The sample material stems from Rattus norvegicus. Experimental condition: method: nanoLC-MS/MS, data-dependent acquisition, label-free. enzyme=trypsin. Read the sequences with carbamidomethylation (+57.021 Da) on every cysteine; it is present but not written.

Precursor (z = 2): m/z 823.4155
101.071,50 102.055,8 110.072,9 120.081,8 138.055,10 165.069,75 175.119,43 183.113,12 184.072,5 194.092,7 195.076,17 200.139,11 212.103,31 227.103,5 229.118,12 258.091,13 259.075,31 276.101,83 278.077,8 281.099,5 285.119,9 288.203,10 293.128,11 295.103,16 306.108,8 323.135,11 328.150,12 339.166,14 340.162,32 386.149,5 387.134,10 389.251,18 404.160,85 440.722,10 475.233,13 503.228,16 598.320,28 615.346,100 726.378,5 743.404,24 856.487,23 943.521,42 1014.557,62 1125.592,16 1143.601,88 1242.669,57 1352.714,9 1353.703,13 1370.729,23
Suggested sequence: M[+15.9949]QQVEASLQPETLR (confident, 99%)
Formula: C68H116N20O25S; Monoisotopic mass: 1644.8141 Da; Error: +1.4 ppm; Intensity explained: 80%; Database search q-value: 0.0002; Measured neutral mass: 1644.816 Da; Residues whose order the peaks leave open: M1-Q2, P10-E11
Explained peaks:
y1	175.119
y2	288.203
y3	389.251
y5	615.346
y6	743.404
y7	856.487
y8	943.521
y9	1014.557
y10	1143.601
y11	1242.669
y12	1370.729
b2	276.101
b3	404.160
b4	503.228
y5-NH3	598.320
y6-NH3	726.378
y10-H2O	1125.592
y12-H2O	1352.714
y12-NH3	1353.703
b2-CH4SO	212.103
b2-H2O	258.091
b2-NH3	259.075
b3-CH4SO	340.162
b3-H2O	386.149
b3-NH3	387.134
a4	475.233
internal PE	227.103
internal VE	229.118
internal PET	328.150
imm Q	101.071
imm E	102.055